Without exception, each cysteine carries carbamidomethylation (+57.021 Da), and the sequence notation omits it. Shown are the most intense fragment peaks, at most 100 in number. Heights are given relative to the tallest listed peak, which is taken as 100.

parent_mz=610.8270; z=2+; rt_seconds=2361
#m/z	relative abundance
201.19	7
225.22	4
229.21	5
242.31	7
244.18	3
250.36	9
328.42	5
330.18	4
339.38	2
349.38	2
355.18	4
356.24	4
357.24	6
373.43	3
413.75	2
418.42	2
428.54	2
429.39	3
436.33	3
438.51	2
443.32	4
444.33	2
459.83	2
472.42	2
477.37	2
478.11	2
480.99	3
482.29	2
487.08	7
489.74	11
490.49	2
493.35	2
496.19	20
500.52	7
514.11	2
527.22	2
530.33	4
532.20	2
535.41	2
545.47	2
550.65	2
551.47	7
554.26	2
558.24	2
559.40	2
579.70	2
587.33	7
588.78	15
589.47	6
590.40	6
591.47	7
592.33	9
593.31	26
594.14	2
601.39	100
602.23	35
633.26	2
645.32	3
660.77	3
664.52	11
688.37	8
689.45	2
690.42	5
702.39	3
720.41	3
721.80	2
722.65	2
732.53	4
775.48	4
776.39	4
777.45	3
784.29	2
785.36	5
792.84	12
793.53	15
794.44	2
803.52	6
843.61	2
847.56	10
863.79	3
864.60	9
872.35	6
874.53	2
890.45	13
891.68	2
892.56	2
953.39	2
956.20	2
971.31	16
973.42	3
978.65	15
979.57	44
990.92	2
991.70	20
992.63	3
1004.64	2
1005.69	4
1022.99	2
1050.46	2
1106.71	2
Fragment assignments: 250.36: y2; 349.38: y3; 436.33: y4; 551.47: y5; 664.52: y6; 793.53: y7; 864.60: y8; 979.57: y9; 242.31: b2; 357.24: b3; 775.48: y7-H2O; 847.56: y8-NH3; 225.22: b2-NH3; 601.39: p-H2O++; 794.44: y7 isotope
Possible identities:
- LQDAELDSVPK[Label:13C(6)] (99%)
Elemental formula: C46[13C]6H87N13O20
Calculated mass: 1219.6392 Da
Error: +0.2 ppm
Intensity explained: 36%
Backbone bonds with an ion: 8 of 10
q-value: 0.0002
From protein: Synaptosomal-associated protein 29 (Snap29, Q9ERB0)
Residues: 170-180
Protein's organism: Mus musculus
Stretches of unproven order: L1-Q2, P10-K11

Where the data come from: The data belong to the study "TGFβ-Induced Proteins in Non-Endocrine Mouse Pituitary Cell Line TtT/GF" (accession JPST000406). The sample material stems from Mus musculus. Recorded for this sample: strain: TtT/GF; material: cultured cells; silac mix: vehicle (light) and SB431542 TGFβ receptor I inhibitor (heavy); fraction: fraction 2. The digesting enzyme was trypsin. MS/MS acquired on LTQ Orbitrap. Fragments were measured at unit resolution, so match them within 0.5 m/z.